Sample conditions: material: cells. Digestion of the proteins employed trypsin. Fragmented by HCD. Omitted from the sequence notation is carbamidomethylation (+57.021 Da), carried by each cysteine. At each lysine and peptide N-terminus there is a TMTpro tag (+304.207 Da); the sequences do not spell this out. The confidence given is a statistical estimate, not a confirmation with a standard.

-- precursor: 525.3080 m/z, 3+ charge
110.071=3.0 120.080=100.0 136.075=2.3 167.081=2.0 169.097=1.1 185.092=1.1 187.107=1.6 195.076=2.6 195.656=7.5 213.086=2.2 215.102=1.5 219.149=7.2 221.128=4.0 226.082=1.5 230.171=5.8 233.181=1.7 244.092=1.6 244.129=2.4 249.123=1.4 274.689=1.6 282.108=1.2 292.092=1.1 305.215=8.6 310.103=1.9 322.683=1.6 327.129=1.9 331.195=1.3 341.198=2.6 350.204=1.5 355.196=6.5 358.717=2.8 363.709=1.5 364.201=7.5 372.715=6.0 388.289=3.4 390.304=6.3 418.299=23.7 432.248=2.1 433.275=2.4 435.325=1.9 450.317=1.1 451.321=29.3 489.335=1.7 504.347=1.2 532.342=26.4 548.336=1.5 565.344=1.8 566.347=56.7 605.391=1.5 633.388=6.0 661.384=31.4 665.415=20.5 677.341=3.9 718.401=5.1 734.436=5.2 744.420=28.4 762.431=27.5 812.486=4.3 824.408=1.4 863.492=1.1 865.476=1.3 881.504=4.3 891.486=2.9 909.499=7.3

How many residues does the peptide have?
Residues: 8.

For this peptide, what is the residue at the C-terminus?
Residue: lysine (K).

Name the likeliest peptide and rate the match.
INETFVDK - secure, 99%

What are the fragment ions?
{"imm(F)": 120.080, "internal VD-CO": 187.107, "internal VD": 215.102, "internal TF-CO": 221.128, "internal NE-H2O": 226.082, "internal NE": 244.092, "internal TF": 249.123, "intact tag": 305.215, "a1": 390.304, "b1": 418.299, "y1": 451.321, "a2": 504.347, "b2": 532.342, "y2-H2O": 548.336, "y2": 566.347, "a3": 633.388, "b3": 661.384, "y3": 665.415, "a4": 734.436, "b4-H2O": 744.420, "b4": 762.431, "y4": 812.486, "a5": 881.504, "b5-H2O": 891.486, "b5": 909.499}

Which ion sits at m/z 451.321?
Peak m/z 451.321 -> y1: the last residue (K), charge 1+.